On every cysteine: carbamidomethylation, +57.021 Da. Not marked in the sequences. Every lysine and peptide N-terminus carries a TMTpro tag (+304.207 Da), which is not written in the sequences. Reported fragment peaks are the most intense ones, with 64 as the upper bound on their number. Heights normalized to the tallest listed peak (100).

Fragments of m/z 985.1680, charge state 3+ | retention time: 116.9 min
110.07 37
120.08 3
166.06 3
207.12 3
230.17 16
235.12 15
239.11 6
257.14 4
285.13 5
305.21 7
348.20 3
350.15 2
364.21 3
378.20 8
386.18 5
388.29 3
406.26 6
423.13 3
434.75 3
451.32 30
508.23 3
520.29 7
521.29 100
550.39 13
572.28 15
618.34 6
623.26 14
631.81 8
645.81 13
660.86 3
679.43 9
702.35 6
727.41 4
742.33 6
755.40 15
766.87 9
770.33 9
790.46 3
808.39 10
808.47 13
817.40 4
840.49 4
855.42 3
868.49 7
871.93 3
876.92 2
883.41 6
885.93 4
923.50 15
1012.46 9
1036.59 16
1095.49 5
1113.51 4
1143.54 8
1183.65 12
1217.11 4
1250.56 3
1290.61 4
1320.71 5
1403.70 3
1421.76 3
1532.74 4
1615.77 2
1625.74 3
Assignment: TDPHLCDFLETHFLDEEVK
Estimated probability: 0.99
Modifications: only the fixed ones
Formula: C120[13C]14H203N27[15N]4O41S
Theoretical neutral mass: 2952.4825 Da
Error: -0.1 ppm
Share of listed intensity explained: 85%
Bond coverage: 17 of 18
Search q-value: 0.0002
Organism: Homo sapiens
Peak assignments: 110.07 = H immonium, 120.08 = F immonium, 207.12 = int. PH-CO, 235.12 = int. PH, 239.11 = int. TH, 257.14 = int. HF-CO, 285.13 = int. HF, 305.21 = intact tag, 348.20 = int. PHL, 350.15 = int. DPH, 378.20 = b4^2, 386.18 = int. THF, 406.26 = b1, 423.13 = int. CDF, 434.75 = b5^2, 451.32 = y1, 508.23 = int. PHLC, 521.29 = b2, 550.39 = y2, 572.28 = b7^2, 618.34 = b3, 623.26 = int. PHLCD, 645.81 = b8^2, 660.86 = y8^2, 679.43 = y3, 702.35 = b9^2, 727.41 = a4, 755.40 = b4, 766.87 = b10^2, 770.33 = int. PHLCDF, 790.46 = y4-H2O, 808.39 = b11-H2O^2, 808.47 = y4, 817.40 = b11^2, 840.49 = a5, 868.49 = b5, 876.92 = b12-H2O^2, 885.93 = b12^2, 923.50 = y5, 1036.59 = y6, 1143.54 = b7, 1183.65 = y7, 1217.11 = y17^2, 1290.61 = b8, 1320.71 = y8, 1403.70 = b9, 1421.76 = y9, 1532.74 = b10, 1615.77 = b11-H2O

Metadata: Taxon: Homo sapiens. The protein sample was treated with trypsin for digestion. Fragmentation: HCD; instrument: Orbitrap Exploris 480.